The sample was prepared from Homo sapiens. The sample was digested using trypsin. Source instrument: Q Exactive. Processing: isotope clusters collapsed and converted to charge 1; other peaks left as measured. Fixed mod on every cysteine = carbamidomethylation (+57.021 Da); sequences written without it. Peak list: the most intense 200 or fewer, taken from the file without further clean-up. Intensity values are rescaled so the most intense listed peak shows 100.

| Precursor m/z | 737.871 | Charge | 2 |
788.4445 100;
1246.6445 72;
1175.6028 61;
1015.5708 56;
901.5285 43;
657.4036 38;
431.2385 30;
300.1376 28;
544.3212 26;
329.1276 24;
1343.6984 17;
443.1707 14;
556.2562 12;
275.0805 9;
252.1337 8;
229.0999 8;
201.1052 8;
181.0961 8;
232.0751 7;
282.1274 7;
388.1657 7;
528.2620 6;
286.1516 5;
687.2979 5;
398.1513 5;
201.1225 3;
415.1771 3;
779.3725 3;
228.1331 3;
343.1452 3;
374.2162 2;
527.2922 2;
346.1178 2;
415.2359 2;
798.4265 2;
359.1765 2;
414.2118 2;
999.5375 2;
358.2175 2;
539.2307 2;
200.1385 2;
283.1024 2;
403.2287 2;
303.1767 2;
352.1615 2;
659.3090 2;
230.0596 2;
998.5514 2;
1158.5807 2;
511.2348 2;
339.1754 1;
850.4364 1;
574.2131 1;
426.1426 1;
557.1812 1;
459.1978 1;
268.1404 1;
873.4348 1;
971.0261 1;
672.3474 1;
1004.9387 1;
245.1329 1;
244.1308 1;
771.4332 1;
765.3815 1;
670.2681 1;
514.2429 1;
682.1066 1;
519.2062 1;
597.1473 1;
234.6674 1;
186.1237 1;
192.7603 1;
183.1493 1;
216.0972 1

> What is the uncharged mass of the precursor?
Evaluating 2 × (m/z − 1.00728) gives 1473.727 Da.

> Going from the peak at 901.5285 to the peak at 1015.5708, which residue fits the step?
The step is 114.0423; asparagine (N) has residue mass 114.0429 and matches it.

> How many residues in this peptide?
A total of 13 residues.

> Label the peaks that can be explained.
{"303.1767": "y2", "374.2162": "y3", "431.2385": "y4", "544.3212": "y5", "657.4036": "y6", "788.4445": "y7", "901.5285": "y8", "1015.5708": "y9", "1175.6028": "y10", "1246.6445": "y11", "1343.6984": "y12", "672.3474": "y12^2", "229.0999": "b2", "300.1376": "b3", "574.2131": "b5", "687.2979": "b6", "286.1516": "y2-NH3", "414.2118": "y4-NH3", "527.2922": "y5-NH3", "998.5514": "y9-NH3", "1158.5807": "y10-NH3", "282.1274": "b3-H2O", "557.1812": "b5-NH3", "670.2681": "b6-NH3", "201.1052": "a2", "200.1385": "internal NI-CO", "228.1331": "internal NI", "232.0751": "internal AC", "245.1329": "internal IM", "275.0805": "internal CN", "329.1276": "internal PAC", "346.1178": "internal ACN", "358.2175": "internal IML", "359.1765": "internal NIM", "388.1657": "internal CNI", "415.2359": "internal MLLG", "443.1707": "internal PACN", "519.2062": "internal CNIM", "556.2562": "internal PACNI"}

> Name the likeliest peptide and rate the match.
1. MPACNIMLLGAQR (confidence 99%)

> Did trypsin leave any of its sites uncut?
None present.

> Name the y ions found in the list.
y2, y3, y4, y5, y6, y7, y8, y9, y10, y11 and y12.

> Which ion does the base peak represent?
That's y7 at m/z 788.4445, in other words the last 7 residues (MLLGAQR), charge 1+.